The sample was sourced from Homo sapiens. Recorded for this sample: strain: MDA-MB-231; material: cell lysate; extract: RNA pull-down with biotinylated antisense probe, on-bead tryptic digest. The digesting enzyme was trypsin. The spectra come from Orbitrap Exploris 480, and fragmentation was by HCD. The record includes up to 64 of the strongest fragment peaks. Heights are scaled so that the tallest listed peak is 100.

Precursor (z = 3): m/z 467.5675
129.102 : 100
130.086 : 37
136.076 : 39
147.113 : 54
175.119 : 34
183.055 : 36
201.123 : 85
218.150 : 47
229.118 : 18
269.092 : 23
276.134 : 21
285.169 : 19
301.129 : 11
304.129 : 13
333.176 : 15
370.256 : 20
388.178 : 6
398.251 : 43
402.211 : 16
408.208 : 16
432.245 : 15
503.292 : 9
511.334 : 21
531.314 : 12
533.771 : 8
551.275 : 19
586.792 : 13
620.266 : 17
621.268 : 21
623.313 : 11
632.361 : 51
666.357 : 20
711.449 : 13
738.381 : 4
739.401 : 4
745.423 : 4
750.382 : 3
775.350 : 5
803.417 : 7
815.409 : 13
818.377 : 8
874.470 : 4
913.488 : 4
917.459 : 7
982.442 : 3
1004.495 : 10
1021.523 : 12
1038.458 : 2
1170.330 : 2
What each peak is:
  175.119 y1
  503.292 y4
  666.357 y5
  803.417 y6
  402.211 y6 2+
  917.459 y7
  1004.495 y8
  551.275 y9 2+
  586.792 y10 2+
  229.118 b2
  285.169 y2-H2O
  398.251 y3-H2O
  201.123 a2
  136.076 imm. Y
Assignment: DIAPSNHYSLQR (prob. 0.99)
Modified residues: none | Chemical formula: C60H93N19O20 | Calculated mass: 1399.6844 Da | Error: -2.7 ppm | Bonds covered: 8 of 11 | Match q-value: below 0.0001 | Neutral mass: 1399.681 Da | Order taken from the database: D1-I2, S9-Q11